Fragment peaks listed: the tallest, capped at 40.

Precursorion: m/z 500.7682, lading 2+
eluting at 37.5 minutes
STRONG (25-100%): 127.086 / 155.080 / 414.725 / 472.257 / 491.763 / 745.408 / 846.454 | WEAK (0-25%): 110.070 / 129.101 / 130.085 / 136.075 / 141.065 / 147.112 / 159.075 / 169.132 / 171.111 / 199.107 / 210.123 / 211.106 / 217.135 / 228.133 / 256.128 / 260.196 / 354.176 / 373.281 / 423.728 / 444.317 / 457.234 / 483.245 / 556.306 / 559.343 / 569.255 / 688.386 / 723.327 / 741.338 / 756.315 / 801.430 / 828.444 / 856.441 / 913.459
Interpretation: GPTGEDALLK
How sure: very strong
PTMs: none; Molecular formula: C43H73N11O16; Error: -1.8 ppm; Cleavages seen: 9 of 9; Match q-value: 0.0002; Observed mass: 999.522 Da; Order not fixed by the main ion series: none
Fragment ions:
745.41	y7
846.45	y8
491.76	precursor-18^2+
127.09	a2
472.26	y9^2+
414.73	y8-18^2+
155.08	b2
256.13	b3
147.11	y1
688.39	y6
260.20	y2
559.34	y5
129.10	y1-18
828.44	y8-18
444.32	y4
130.09	y1-17
171.11	internal PT-28
199.11	internal PT
228.13	a3
723.33	b8-18
741.34	b8
373.28	y3
423.73	y8^2+
141.07	internal TG-18
159.08	internal TG

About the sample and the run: The study covers Yarrowia lipolytica and Rhodotorula toruloides. enzyme=trypsin. The spectra were recorded with HCD fragmentation.